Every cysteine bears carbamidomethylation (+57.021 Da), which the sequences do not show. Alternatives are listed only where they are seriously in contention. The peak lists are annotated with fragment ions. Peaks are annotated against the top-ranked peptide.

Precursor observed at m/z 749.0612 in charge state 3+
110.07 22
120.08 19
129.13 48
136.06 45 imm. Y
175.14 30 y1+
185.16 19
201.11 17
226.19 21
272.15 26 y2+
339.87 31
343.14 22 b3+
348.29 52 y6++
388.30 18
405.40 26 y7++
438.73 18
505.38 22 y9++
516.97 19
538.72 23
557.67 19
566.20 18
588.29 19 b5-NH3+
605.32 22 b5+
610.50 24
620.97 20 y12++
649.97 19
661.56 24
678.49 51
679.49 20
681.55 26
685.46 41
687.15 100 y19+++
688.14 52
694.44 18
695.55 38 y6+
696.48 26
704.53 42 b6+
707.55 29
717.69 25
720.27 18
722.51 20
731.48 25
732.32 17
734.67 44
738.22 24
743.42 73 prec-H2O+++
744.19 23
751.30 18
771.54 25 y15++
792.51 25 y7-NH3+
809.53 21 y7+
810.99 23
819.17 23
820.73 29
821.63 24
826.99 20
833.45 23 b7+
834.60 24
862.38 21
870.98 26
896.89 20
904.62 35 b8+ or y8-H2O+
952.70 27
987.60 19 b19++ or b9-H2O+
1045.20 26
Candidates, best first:
- ADRYVVEATSGSSLNPGLRPR (99%)
Mods: none | Calculated monoisotopic mass: 2244.1611 Da | Precursor mass error: +0.3 ppm | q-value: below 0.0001 | Protein match: Synaptopodin 2-like protein (Synpo2l, Q8BWB1) | Location: 766-786

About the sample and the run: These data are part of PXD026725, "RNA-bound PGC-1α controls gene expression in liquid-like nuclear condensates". The analysed material came from Mus musculus. The digestion used trypsin. Fragment masses are of low resolution, good to about 0.5 m/z.